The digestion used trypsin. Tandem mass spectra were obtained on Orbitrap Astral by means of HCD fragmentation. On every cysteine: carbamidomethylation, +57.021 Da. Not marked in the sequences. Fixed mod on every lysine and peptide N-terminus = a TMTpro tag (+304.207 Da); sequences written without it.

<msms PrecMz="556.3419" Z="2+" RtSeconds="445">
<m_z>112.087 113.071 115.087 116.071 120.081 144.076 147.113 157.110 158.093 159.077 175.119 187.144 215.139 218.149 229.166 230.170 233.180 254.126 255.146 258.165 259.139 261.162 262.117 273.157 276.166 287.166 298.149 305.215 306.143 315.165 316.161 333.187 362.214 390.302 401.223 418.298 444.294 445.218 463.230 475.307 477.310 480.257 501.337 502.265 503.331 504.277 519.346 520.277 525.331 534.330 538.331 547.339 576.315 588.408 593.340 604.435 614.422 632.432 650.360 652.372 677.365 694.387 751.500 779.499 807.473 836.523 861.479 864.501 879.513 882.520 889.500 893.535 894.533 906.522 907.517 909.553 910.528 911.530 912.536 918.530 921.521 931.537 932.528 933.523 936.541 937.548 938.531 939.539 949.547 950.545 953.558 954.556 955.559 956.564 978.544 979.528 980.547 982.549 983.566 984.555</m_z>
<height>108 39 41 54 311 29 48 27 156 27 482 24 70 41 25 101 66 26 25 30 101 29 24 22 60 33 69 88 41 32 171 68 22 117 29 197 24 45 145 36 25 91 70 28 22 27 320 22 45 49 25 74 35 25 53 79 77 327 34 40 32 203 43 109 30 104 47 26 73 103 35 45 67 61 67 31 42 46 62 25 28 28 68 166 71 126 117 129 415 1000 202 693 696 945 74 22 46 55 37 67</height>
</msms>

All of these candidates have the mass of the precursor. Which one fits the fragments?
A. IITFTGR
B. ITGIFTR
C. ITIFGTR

C; ITIFGTR. Compare the matched b and y ions: 7 for A, 7 for B and 11 for C.

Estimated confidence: near certain, 99%
Peak labels: 175.119 (y1+) | 632.432 (b3+) | 519.346 (b2+) | 120.081 (imm(F)) | 694.387 (y6+) | 418.298 (b1+) | 316.161 (y3-NH3+) | 158.093 (y1-NH3+) | 463.230 (y4-NH3+) | 390.302 (a1+) | 779.499 (b4+) | 112.087 (imm(R-NH3)) | 836.523 (b5+) | 259.139 (y2-NH3+) | 480.257 (y4+) | 305.215 (intact tag) | 604.435 (a3+) | 614.422 (b3-H2O+) | 547.339 (precursor-H2O++) | 501.337 (b2-H2O+) | 333.187 (y3+) | 276.166 (y2+) | 593.340 (y5+) | 751.500 (a4+) | 306.143 (int FGT) | 576.315 (y5-NH3+) | 677.365 (y6-NH3+) | 157.110 (y1-H2O+)